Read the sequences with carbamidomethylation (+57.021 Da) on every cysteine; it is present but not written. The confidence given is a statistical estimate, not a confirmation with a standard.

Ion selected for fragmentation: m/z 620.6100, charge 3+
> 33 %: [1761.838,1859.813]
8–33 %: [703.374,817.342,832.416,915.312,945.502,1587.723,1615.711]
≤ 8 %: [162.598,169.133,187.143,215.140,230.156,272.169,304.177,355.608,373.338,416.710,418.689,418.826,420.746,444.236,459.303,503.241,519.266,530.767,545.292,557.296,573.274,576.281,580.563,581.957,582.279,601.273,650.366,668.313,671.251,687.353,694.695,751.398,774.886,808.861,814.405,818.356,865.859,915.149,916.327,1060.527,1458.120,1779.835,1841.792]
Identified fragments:
459.303  y4
230.156  y4++
703.374  y6 +ED
832.416  y7 +E
416.710  y7++
945.502  y8 +L
1060.527  y9 +D
530.767  y9++
304.177  b2 +RF
671.251  b5 +S[Phospho]AE
814.405  y7-H2O
444.236  b4-H3PO4
573.274  b5-H3PO4
817.342  b7-H3PO4
1859.813  precursor
Putative peptide: RFS[Phospho]AEEDLEEDRGVK (0.99)
Modified residues: phosphorylation on S3
Matched intensity: 39%
Bond coverage: 7 of 14
From protein: Presenilin (LOC113047188, A0A6P6JXG5)
Neutral mass: 1858.808 Da

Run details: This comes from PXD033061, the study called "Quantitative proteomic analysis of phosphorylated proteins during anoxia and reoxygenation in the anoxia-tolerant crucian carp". Sample organism: Carassius carassius. Sample details: material: brain; extract: phosphopeptides (TiO2 enrichment). Peptides were generated by digestion with trypsin. The peptides were measured on Q Exactive.